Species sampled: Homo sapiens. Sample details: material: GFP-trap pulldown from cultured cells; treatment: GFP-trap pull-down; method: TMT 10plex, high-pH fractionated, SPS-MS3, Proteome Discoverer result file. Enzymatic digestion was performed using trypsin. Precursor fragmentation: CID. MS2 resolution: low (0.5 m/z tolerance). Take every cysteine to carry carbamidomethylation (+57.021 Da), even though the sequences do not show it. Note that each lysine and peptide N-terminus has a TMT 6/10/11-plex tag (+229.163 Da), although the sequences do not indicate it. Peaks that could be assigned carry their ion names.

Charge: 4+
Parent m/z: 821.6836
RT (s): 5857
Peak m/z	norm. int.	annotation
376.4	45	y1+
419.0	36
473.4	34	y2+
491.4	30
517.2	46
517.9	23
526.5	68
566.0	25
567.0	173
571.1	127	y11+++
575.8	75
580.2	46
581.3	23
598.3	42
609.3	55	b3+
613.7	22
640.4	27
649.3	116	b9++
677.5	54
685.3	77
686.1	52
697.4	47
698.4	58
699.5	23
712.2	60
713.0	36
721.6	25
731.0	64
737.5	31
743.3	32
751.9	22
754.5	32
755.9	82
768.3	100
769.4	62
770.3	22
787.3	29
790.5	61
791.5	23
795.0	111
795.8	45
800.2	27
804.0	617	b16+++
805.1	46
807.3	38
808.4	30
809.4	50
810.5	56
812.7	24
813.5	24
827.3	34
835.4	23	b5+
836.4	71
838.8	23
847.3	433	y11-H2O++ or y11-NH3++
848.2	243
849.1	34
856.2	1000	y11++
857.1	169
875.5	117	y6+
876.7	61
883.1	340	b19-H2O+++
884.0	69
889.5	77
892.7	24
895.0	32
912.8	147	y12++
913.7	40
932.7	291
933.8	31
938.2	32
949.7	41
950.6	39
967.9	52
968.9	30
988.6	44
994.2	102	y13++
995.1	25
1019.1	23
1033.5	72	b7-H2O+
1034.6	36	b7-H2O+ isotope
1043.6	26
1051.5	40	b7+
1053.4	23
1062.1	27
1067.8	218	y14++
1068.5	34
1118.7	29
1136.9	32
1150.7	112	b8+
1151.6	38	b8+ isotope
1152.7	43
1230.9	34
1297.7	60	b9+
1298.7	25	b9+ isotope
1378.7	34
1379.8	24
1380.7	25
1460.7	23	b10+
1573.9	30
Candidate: ESYPEDTVFYIPEDHKPGTFPK 0.99
Monoisotopic mass: 3282.7057 Da; Precursor error: -0.1 ppm; Explained intensity: 49%; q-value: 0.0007; Protein match: Rho GTPase-activating protein 7 (DLC1, Q96QB1); Position in protein: 799-820; Precursor neutral mass: 3282.705 Da; Order not fixed by the main ion series: E1-Y3, P4-E5, D6-T7, P12-K16, P17-F20